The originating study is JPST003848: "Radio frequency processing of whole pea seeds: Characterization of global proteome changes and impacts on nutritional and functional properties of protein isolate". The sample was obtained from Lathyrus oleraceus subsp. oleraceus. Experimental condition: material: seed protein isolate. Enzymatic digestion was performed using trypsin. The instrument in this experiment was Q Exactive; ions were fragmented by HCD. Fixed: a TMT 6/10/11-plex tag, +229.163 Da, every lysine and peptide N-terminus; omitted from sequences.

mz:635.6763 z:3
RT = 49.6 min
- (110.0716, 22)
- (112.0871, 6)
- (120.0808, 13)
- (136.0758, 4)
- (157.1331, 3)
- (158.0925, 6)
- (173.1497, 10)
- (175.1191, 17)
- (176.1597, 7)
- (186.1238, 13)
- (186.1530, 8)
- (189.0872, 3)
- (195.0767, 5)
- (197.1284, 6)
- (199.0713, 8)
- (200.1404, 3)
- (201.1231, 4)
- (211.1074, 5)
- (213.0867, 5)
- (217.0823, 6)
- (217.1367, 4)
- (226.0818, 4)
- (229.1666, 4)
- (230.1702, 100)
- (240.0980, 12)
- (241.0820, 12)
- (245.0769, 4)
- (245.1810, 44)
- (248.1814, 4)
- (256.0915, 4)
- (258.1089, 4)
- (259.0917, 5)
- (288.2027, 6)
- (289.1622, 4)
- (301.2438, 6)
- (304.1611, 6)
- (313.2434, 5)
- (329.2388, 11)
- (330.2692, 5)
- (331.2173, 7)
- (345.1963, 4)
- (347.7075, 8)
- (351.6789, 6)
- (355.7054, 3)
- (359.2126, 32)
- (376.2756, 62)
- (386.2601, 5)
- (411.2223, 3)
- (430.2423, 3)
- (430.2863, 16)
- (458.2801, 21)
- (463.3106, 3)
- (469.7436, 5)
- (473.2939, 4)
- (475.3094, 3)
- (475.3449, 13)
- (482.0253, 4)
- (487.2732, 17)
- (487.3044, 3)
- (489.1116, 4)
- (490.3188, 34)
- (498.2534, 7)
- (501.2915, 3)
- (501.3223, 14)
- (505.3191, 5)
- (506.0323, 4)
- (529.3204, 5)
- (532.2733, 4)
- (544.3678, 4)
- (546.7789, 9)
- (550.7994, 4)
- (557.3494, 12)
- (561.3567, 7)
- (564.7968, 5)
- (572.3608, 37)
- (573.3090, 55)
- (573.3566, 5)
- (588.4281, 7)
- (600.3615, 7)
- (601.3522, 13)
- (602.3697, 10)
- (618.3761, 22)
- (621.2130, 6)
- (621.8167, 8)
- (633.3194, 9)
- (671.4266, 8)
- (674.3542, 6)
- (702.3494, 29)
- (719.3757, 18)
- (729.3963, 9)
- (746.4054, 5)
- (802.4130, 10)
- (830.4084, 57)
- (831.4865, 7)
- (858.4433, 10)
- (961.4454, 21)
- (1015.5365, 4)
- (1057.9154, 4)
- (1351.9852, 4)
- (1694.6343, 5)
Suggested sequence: EVDEQMINVQNK (0.99)
PTMs: only the fixed ones
Calculated mass: 1904.0079 Da
Precursor error: -0.4 ppm
Intensity explained: 45%
Cleavages seen: 10 of 11
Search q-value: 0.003
Order not fixed by the main ion series: N8-V9
Peak identities: y1 (376.2756) | y2 (490.3188) | y3 (618.3761) | y5 (831.4865) | b1 (359.2126) | b2 (458.2801) | b3 (573.3090) | b4 (702.3494) | b5 (830.4084) | b6 (961.4454) | y2-NH3 (473.2939) | y3-H2O (600.3615) | y3-NH3 (601.3522) | a1 (331.2173) | a2 (430.2863) | a4 (674.3542) | a5 (802.4130) | cleaved tag (230.1702)